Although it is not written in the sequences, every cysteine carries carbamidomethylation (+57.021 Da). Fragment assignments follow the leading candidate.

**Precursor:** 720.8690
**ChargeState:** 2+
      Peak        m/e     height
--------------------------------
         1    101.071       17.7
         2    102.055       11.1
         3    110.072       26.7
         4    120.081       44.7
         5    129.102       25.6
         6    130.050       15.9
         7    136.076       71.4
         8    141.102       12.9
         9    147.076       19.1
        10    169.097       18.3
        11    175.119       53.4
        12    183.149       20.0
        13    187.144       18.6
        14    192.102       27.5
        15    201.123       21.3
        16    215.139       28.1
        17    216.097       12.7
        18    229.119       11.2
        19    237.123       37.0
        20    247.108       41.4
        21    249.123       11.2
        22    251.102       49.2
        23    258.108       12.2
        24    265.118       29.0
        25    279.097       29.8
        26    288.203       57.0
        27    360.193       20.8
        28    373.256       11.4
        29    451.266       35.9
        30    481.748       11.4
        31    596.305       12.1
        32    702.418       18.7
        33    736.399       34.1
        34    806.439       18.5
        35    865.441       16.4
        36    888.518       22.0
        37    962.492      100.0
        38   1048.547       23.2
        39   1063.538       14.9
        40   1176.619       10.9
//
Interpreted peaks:
mz,ion
175.119,y1
288.203,y2
451.266,y3
736.399,y6
865.441,y7
962.492,y8
481.748,y8^2
1063.538,y9
1176.619,y10
265.118,b2
247.108,b2-H2O
360.193,b3-H2O
237.123,a2
187.144,internal TL-CO
201.123,internal LD-CO
215.139,internal TL
229.119,internal LD
251.102,internal DY-CO
279.097,internal DY
102.055,immonium E
136.076,immonium Y
Ranked matches:
1. YTLTPEGLDYLR 99%
Formula: C66H101N15O21
Calculated mass: 1439.7296 Da
Intensity explained: 65%
Backbone bonds with an ion: 8 of 11
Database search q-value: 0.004
Observed mass: 1439.723 Da
Specificity: one end was not made by the enzyme
Order not fixed by the main ion series: Y1-T2, G7-D9

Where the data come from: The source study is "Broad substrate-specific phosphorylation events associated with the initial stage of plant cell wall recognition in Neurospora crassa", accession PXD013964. The sample analysed here came from Neurospora crassa. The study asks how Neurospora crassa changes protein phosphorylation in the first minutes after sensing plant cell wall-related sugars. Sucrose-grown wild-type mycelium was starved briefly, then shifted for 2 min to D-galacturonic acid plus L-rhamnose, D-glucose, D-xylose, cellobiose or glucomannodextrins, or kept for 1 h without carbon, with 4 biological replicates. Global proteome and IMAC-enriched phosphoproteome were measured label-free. The sample: strain: FGSC 2489; genotype: wild type; medium: Vogel's salts, pre-grown on 2% sucrose; treatment: glucomannodextrins; dose: 2 mM; time: 2 minute. The digestion used trypsin. Note that the instrument was Q Exactive.